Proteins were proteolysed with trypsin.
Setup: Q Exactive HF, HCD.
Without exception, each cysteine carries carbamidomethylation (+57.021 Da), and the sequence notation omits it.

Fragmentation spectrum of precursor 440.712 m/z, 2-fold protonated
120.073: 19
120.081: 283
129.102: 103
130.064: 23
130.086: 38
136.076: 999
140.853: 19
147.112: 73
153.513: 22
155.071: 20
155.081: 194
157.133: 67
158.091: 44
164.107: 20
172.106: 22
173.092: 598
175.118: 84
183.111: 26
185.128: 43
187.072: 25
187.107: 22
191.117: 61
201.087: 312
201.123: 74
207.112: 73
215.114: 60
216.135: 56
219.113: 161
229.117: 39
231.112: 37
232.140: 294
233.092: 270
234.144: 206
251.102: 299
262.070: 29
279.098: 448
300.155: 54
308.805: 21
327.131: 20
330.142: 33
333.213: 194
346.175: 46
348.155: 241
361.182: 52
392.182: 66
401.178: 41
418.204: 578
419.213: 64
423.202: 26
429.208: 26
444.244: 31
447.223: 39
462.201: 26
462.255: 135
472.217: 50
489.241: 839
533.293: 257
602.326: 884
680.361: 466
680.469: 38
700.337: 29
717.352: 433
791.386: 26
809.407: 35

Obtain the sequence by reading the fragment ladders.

The precursor has m/z 440.712 and charge 2+, which gives a neutral mass of 879.409 Da.

y series | from C-terminus | start H2O + H+ (19.018):
y1 175.118: +156.100 = R
y2 232.140: +57.022 = G
y3 361.182: +129.042 = E
y4 418.204: +57.022 = G
y5 489.241: +71.037 = A
y6 602.326: +113.085 = L/I
y7 717.352: +115.026 = D
What remains between the final y ion and the whole peptide (MH+)? 163.06 = Y

Reading from the N-terminal end, the b series starts at a proton (1.007):
b2 279.098: +278.091 = a gap (could be D + Y, or F + M, or M + M(+15.99), in either order)
b3 392.182: +113.084 = L/I

Peptide match YDLAGEGR; calc. mass 879.409 Da. The ladders do not distinguish L from I.

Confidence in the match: 99%
Identified fragments: y1 (175.118), y2 (232.140), y3 (361.182), y4 (418.204), y5 (489.241), y6 (602.326), y7 (717.352), b2 (279.098), b3 (392.182), y1-NH3 (158.091), y2-NH3 (215.114), y4-NH3 (401.178), y5-NH3 (472.217), a2 (251.102), int LA-CO (157.133), int LA (185.128), int GE (187.072), int DL-CO (201.123), int DL (229.117), int DLA (300.155), imm Y (136.076)